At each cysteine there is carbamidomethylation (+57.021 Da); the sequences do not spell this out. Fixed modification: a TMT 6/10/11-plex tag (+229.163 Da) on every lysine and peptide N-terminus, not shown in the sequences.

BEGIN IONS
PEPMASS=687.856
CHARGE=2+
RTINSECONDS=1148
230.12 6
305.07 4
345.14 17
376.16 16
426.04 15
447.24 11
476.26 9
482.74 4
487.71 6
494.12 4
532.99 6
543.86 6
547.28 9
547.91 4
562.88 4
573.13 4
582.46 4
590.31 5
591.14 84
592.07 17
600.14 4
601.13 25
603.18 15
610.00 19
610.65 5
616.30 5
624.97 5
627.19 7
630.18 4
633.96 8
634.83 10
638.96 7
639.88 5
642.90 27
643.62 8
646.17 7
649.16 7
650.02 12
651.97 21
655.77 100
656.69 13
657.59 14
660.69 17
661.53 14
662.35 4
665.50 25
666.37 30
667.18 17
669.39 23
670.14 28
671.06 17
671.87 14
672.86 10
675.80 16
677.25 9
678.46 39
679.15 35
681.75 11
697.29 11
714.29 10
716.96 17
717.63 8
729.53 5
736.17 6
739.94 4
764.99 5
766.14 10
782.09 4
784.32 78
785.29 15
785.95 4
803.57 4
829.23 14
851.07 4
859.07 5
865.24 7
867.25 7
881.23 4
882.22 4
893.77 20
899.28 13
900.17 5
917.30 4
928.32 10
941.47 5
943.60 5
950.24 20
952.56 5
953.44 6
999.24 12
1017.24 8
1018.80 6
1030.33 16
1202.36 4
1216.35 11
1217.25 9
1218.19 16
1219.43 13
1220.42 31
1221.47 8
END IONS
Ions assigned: 376.16 y1, 447.24 y2, 697.29 y4, 784.32 y5, 899.28 y6, 1030.33 y7, 345.14 b1, 476.26 b2, 591.14 b3, 928.32 b6, 999.24 b7, 573.13 b3-H2O, 678.46 parent-H2O²⁺, 592.07 b3 iso1, 785.29 y5 iso1, 900.17 y6 iso1
Best match: DMDSSYAK (high, 99%)
Modifications: only the fixed ones | Elemental formula: C53[13C]8H97N11[15N]2O20S | Intensity explained: 27% | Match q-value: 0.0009 | Protein: Ataxin-2 (ATXN2, Q99700) | Residues: 342-349 | Stretches of unproven order: S5-Y6

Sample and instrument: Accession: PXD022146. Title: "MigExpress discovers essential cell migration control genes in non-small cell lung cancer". The sample analysed here came from Homo sapiens. Sample conditions: material: cultured cells (cell lysate); medium: RPMI with 10% FBS. Protein cleavage by trypsin. Fragmentation by CID; spectra measured on Orbitrap Fusion Lumos. Fragment m/z values are accurate only to about 0.5.